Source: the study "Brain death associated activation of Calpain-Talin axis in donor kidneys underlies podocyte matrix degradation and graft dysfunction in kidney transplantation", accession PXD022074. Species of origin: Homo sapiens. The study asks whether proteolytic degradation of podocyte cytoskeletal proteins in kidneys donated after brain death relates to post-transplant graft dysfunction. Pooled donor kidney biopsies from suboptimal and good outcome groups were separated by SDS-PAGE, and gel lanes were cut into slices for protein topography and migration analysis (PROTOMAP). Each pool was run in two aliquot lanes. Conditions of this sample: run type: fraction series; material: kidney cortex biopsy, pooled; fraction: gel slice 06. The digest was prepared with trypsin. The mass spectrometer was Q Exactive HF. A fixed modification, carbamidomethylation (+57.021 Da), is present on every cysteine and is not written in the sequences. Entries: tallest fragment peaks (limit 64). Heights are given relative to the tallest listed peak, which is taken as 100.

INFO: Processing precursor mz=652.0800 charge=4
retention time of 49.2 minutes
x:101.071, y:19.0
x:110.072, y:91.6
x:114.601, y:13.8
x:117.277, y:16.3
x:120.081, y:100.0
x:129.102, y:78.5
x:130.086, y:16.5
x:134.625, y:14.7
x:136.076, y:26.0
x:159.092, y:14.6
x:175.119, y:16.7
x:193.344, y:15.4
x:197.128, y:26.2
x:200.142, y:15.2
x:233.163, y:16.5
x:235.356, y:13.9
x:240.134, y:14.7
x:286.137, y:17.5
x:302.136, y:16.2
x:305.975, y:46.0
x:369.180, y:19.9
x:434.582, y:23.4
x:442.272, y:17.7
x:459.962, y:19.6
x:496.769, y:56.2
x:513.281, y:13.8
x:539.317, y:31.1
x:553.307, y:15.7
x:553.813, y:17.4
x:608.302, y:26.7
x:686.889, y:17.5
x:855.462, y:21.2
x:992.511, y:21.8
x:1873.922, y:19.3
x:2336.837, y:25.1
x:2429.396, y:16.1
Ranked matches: no reliable match